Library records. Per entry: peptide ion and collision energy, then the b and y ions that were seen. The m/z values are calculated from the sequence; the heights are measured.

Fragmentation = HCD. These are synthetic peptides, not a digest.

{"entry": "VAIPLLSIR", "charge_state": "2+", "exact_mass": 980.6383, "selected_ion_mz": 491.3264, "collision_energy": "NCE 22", "ions": [[171.113,0.20,"b2"],[175.119,0.01,"y1"],[284.197,0.21,"b3"],[288.203,0.01,"y2"],[349.732,0.61,"y6 2+"],[375.235,0.02,"y3"],[381.250,0.01,"b4"],[406.274,0.26,"y7 2+"],[441.792,0.01,"y8 2+"],[488.319,0.03,"y4"],[494.334,0.01,"b5"],[601.403,0.02,"y5"],[607.418,0.01,"b6"],[694.450,0.01,"b7"],[698.456,1.00,"y6"],[811.540,0.06,"y7"],[882.577,0.03,"y8"]]}

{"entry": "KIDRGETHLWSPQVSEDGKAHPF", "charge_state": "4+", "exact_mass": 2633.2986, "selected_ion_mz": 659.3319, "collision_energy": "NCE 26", "ions": [[166.086,0.46,"y1"],[263.139,0.87,"y2"],[328.679,0.32,"y6 2+"],[386.193,0.14,"y7 2+"],[441.898,0.05,"b11 3+"],[450.714,0.07,"y8 2+"],[469.246,0.30,"b8 2+"],[471.235,0.08,"y4"],[474.249,0.10,"b12 3+"],[494.230,0.20,"y9 2+"],[516.935,0.29,"b13 3+"],[525.788,0.51,"b9 2+"],[543.764,0.10,"y10 2+"],[549.958,0.17,"b14 3+"],[578.969,0.20,"b15 3+"],[599.330,0.09,"y5"],[618.828,0.30,"b10 2+"],[645.983,0.11,"y17 3+"],[656.320,0.44,"y12 2+"],[662.344,0.51,"b11 2+"],[699.836,0.19,"y13 2+"],[745.710,0.08,"b20 3+"],[771.378,0.38,"y7"],[774.900,0.95,"b13 2+"],[791.396,1.00,"b21 3+"],[792.876,0.34,"y14 2+"],[824.434,0.34,"b14 2+"],[836.075,0.13,"y22 3+"],[849.418,0.20,"y15 2+"],[867.950,0.11,"b15 2+"],[900.421,0.19,"y8"],[932.471,0.11,"b16 2+"],[987.453,0.42,"y9"],[989.984,0.12,"b17 2+"],[1086.521,0.10,"y10"]]}

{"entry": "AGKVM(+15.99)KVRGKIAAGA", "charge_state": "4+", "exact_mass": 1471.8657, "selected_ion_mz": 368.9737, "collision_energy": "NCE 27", "ions": [[129.066,0.05,"b2"],[147.076,0.23,"y2"],[218.114,0.03,"y3"],[257.161,0.01,"b3"],[289.151,0.01,"y4"],[316.183,0.01,"b6 2+"],[356.229,0.03,"b4"],[372.230,0.01,"y8 2+"],[395.581,0.02,"b11 3+"],[406.245,0.01,"y12 3+"],[419.260,0.07,"b12 3+"],[421.764,0.02,"y9 2+"],[442.939,0.04,"b13 3+"],[448.943,0.06,"y13 3+"],[461.947,0.08,"b14 3+"],[467.950,1.00,"y14 3+"],[485.811,0.04,"y10 2+"],[536.326,0.04,"b10 2+"],[559.329,0.07,"y11 2+"],[592.868,0.08,"b11 2+"],[608.863,0.21,"y12 2+"],[628.387,0.09,"b12 2+"]]}

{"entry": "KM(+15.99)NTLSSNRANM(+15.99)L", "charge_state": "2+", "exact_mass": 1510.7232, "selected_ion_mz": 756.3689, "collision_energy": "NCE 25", "ions": [[276.138,0.38,"b2"],[393.180,0.14,"y3"],[491.228,0.11,"b4"],[604.312,0.40,"b5"],[617.304,0.24,"b11 2+"],[690.822,0.68,"b12 2+"],[691.344,0.57,"b6"],[734.361,0.31,"y6"],[821.393,0.35,"y7"],[908.425,1.00,"y8"],[1021.510,0.40,"y9"],[1119.557,0.13,"b10"],[1122.557,0.15,"y10"],[1236.600,0.45,"y11"],[1383.635,0.25,"y12"]]}

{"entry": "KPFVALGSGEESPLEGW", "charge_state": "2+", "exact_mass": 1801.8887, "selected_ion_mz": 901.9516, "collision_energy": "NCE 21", "ions": [[205.097,0.11,"y1"],[226.155,0.04,"b2"],[262.119,0.17,"y2"],[373.223,0.01,"b3"],[391.161,0.16,"y3"],[472.292,0.10,"b4"],[504.245,0.01,"y4"],[543.329,0.07,"b5"],[601.298,0.55,"y5"],[601.806,0.03,"b12 2+"],[650.333,0.07,"b13 2+"],[656.413,0.13,"b6"],[688.330,0.13,"y6"],[706.875,0.16,"b14 2+"],[713.434,0.04,"b7"],[771.396,1.00,"b15 2+"],[799.907,0.51,"b16 2+"],[817.373,0.03,"y7"],[857.488,0.02,"b9"],[946.415,0.01,"y8"],[986.531,0.06,"b10"],[1003.437,0.03,"y9"],[1090.469,0.01,"y10"],[1115.573,0.15,"b11"],[1147.490,0.08,"y11"],[1202.605,0.52,"b12"],[1260.574,0.03,"y12"],[1299.658,0.01,"b13"],[1331.611,0.04,"y13"],[1412.742,0.22,"b14"],[1430.680,0.01,"y14"],[1541.785,0.11,"b15"],[1577.748,0.01,"y15"],[1598.806,0.04,"b16"]]}

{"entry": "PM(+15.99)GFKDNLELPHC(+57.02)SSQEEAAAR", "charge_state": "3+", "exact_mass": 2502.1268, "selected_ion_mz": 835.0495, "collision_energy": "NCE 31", "ions": [[175.119,0.35,"y1"],[245.095,0.25,"b2"],[302.117,0.11,"b3"],[388.230,0.11,"y4"],[517.273,0.10,"y5"],[524.742,0.08,"b9 2+"],[581.284,0.09,"b10 2+"],[623.267,0.36,"y11 2+"],[629.810,0.09,"b11 2+"],[646.315,0.11,"y6"],[671.794,1.00,"y12 2+"],[698.340,0.09,"b12 2+"],[728.336,0.23,"y13 2+"],[774.374,0.10,"y7"],[778.355,0.12,"b13 2+"],[849.399,0.08,"y15 2+"],[861.406,0.24,"y8"],[906.421,0.15,"y16 2+"],[948.438,0.46,"y9"],[963.934,0.14,"y17 2+"],[993.938,0.08,"b17 2+"],[1027.982,0.15,"y18 2+"],[1048.477,0.15,"b9"],[1058.459,0.17,"b18 2+"],[1101.516,0.09,"y19 2+"],[1108.469,0.56,"y10"],[1129.496,0.07,"b20 2+"],[1130.027,0.30,"y20 2+"],[1161.561,0.25,"b10"],[1203.544,0.08,"y21 2+"],[1245.528,0.22,"y11"],[1342.580,0.53,"y12"],[1455.665,0.09,"y13"]]}

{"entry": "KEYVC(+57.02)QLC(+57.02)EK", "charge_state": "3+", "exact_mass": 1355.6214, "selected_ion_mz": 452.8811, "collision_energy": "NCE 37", "ions": [[147.113,0.28,"y1"],[218.597,0.01,"y3 2+"],[258.145,0.79,"b2"],[275.139,0.01,"y4 2+"],[276.155,0.28,"y2"],[340.657,0.01,"b5 2+"],[421.208,0.61,"b3"],[436.186,1.00,"y3"],[520.277,0.54,"b4"],[549.270,0.53,"y4"],[677.329,0.12,"y5"],[680.307,0.07,"b5"],[808.366,0.04,"b6"],[837.359,0.03,"y6"]]}

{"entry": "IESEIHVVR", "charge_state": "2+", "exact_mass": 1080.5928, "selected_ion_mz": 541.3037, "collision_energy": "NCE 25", "ions": [[175.119,0.04,"y1"],[243.134,0.46,"b2"],[274.187,0.05,"y2"],[373.256,0.05,"y3"],[420.240,0.66,"y7 2+"],[459.209,0.05,"b4"],[484.762,0.37,"y8 2+"],[510.315,0.29,"y4"],[623.399,0.20,"y5"],[752.441,0.12,"y6"],[808.420,0.04,"b7"],[839.473,1.00,"y7"],[968.516,0.22,"y8"]]}

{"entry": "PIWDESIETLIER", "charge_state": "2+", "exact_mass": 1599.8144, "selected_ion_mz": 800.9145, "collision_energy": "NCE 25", "ions": [[175.119,0.06,"y1"],[211.144,0.67,"b2"],[304.162,0.10,"y2"],[397.223,0.23,"b3"],[417.246,0.13,"y3"],[512.250,0.26,"b4"],[530.330,0.09,"y4"],[631.377,0.17,"y5"],[641.293,0.24,"b5"],[695.846,0.27,"y11 2+"],[728.325,0.12,"b6"],[752.388,0.07,"y12 2+"],[760.420,0.43,"y6"],[841.409,0.05,"b7"],[873.504,0.23,"y7"],[960.536,0.48,"y8"],[970.452,0.07,"b8"],[1071.499,0.06,"b9"],[1089.579,0.30,"y9"],[1184.583,0.01,"b10"],[1204.606,0.42,"y10"],[1297.667,0.03,"b11"],[1390.685,1.00,"y11"],[1426.710,0.01,"b12"],[1503.769,0.06,"y12"]]}

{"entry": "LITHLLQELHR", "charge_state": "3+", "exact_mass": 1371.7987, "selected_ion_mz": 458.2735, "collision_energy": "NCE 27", "ions": [[156.593,0.01,"y2 2+"],[175.119,0.11,"y1"],[213.135,0.03,"y3 2+"],[227.175,0.16,"b2"],[277.656,0.01,"y4 2+"],[289.687,0.02,"b5 2+"],[312.178,0.15,"y2"],[328.223,0.01,"b3"],[341.685,0.02,"y5 2+"],[346.229,0.01,"b6 2+"],[398.227,0.02,"y6 2+"],[410.258,0.02,"b7 2+"],[425.262,0.15,"y3"],[454.769,0.04,"y7 2+"],[465.282,0.10,"b4"],[474.779,0.02,"b8 2+"],[523.299,0.25,"y8 2+"],[554.305,0.21,"y4"],[573.823,1.00,"y9 2+"],[578.366,0.11,"b5"],[599.851,0.01,"b10 2+"],[630.365,0.29,"y10 2+"],[682.363,0.17,"y5"],[691.450,0.07,"b6"],[795.447,0.19,"y6"],[819.509,0.03,"b7"],[908.531,0.20,"y7"],[948.551,0.04,"b8"],[1045.590,0.01,"y8"]]}

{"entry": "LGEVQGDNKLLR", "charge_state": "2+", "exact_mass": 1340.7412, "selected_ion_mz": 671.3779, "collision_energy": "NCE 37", "ions": [[171.113,0.54,"b2"],[175.119,0.30,"y1"],[288.203,0.15,"y2"],[300.155,0.82,"b3"],[379.730,0.01,"y6 2+"],[399.224,0.09,"b4"],[401.287,0.15,"y3"],[408.240,0.04,"y7 2+"],[472.270,0.09,"y8 2+"],[521.804,0.13,"y9 2+"],[527.282,0.01,"b5"],[529.382,0.09,"y4"],[584.322,0.01,"b11 2+"],[586.325,0.03,"y10 2+"],[614.836,0.09,"y11 2+"],[643.425,0.50,"y5"],[699.331,0.01,"b7"],[758.452,0.12,"y6"],[815.473,1.00,"y7"],[941.469,0.01,"b9"],[943.532,0.77,"y8"],[1042.600,0.22,"y9"],[1054.553,0.01,"b10"],[1171.643,0.03,"y10"],[1228.664,0.08,"y11"]]}